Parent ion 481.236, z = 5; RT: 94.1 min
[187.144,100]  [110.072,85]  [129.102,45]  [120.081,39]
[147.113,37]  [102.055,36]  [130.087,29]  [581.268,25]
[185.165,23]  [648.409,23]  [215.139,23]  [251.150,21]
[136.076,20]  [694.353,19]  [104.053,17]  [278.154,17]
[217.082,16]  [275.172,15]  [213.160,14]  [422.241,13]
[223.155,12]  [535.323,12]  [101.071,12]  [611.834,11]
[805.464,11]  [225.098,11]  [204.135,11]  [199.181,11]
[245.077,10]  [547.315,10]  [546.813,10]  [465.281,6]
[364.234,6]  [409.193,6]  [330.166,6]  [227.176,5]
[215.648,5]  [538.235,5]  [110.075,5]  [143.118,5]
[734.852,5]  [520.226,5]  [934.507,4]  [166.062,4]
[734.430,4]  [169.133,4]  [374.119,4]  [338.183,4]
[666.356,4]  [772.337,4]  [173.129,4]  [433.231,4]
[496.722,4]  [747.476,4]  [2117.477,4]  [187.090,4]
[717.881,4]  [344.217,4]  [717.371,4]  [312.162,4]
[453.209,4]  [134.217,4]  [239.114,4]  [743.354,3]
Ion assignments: 187.144 = a2, 110.072 = imm. H, 129.102 = y1-H2O, 120.081 = imm. F, 147.113 = y1, 102.055 = imm. E, 130.087 = y1-NH3, 185.165 = int IV-CO, 215.139 = b2, 104.053 = imm. M, 278.154 = y2, 217.082 = int DE-CO, 213.160 = int IV, 245.077 = int DE, 409.193 = y3, 330.166 = b3, 538.235 = y4, 520.226 = y4-H2O, 374.119 = int DEE, 772.337 = y6, 496.722 = y8-H2O++, 239.114 = int HT
Candidate sequences:
  TLDEEALDRIVHHTSFEMMK (confidence 90%)
PTMs: none; Elemental formula: C103H164N28O34S2; Intensity explained: 60%; Bonds covered: 7 of 19; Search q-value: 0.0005; Organism: Mus musculus; Observed mass: 2401.144 Da; Order not fixed by the main ion series: T1-L2, E4-T14, S15-F16

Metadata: Source organism: Mus musculus. The sample: fraction: SAX fraction pH 3. Peptides were produced with trypsin as the protease. MS/MS fragmentation: HCD.